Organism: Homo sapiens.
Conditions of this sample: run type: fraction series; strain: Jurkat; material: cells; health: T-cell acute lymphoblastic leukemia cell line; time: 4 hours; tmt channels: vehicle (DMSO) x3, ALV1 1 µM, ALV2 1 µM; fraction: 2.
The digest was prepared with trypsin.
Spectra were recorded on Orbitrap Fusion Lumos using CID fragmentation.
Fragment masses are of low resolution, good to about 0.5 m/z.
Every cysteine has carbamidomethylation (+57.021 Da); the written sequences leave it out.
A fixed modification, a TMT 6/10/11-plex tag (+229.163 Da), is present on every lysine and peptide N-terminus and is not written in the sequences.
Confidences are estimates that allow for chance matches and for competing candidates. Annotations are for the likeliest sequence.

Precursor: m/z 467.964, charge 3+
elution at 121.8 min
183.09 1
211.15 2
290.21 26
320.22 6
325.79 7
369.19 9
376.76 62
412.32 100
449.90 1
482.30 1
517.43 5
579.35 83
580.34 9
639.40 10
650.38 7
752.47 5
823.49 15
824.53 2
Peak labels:
412.32 → a2 or b6^2+
579.35 → y5
376.76 → b5^2+
290.21 → y5^2+
823.49 → b6
639.40 → b4
580.34 → y5 isotope
369.19 → y3
650.38 → y6
325.79 → y6^2+
320.22 → b4^2+
517.43 → b8^2+
752.47 → b5
824.53 → b6 isotope
482.30 → y4
Putative peptide: LPQALAPLPPR
Assignment confidence: confident
Formula: C63[13C]4H113N16[15N]O15; Calculated mass: 1400.8707 Da; Source protein: Vacuolar protein sorting-associated protein 37B (VPS37B, Q9H9H4)